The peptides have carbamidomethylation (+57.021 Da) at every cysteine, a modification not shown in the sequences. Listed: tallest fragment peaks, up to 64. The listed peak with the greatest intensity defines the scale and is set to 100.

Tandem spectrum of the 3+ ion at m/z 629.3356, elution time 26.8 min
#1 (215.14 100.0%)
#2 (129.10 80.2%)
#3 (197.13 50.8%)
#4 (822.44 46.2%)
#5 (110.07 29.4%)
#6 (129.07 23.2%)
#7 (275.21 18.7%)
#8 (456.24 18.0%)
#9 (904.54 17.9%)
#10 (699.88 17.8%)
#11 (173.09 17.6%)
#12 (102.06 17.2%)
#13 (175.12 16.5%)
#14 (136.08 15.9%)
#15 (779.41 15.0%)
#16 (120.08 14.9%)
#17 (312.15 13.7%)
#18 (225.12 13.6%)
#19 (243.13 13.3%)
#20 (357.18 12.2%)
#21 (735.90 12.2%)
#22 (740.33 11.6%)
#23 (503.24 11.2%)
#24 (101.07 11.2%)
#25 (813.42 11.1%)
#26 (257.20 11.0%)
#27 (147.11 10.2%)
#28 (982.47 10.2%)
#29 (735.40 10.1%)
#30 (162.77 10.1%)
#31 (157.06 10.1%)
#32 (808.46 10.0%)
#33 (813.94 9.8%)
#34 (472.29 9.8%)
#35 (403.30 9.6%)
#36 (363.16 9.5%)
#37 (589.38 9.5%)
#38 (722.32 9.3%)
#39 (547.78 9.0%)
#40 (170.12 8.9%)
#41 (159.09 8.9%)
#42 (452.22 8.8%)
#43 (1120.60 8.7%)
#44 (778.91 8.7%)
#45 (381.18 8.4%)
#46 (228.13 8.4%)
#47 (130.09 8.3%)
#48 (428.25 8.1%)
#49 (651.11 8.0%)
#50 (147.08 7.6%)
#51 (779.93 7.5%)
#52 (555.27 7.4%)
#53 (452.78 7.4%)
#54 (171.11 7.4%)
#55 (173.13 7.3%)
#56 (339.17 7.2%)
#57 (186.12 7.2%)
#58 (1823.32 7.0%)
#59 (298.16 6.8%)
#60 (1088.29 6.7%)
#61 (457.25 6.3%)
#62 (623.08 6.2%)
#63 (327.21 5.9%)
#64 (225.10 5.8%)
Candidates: {"EISSAAAHSQPFAWKKK": 0.99}
Mods: none | Formula: C86H132N24O24 | Precursor mass error: +0.2 ppm | Matched intensity: 57% | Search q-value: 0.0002 | Source protein: Gem-associated protein 4 (GEMIN4, P57678) | Position in protein: 52-68 | Residues whose order the peaks leave open: E1-I2, A6-Q10, P11-A13
Peak annotations: 101.07 = imm. Q, 102.06 = a1, 110.07 = imm. H, 120.08 = imm. F, 129.10 = y1-H2O, 130.09 = y1-NH3, 147.11 = y1, 159.09 = imm. W, 215.14 = a2, 225.12 = b2-H2O, 243.13 = b2, 257.20 = y2-H2O, 275.21 = y2, 312.15 = b3-H2O, 403.30 = y3, 452.78 = y7++, 589.38 = y4, 699.88 = y12++, 735.40 = y13++, 735.90 = y13++ isotope, 778.91 = y14++, 779.41 = y14++ isotope, 813.42 = y15-H2O++, 813.94 = y15-NH3++, 822.44 = y15++, 904.54 = y7, 982.47 = b10

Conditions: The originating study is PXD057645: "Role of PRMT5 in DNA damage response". In terms of species, the sample is from Homo sapiens. Recorded for this sample: treatment: untreated. The peptides come from proteins digested with trypsin. Mass spectrometer Orbitrap Exploris 240, fragmentation HCD.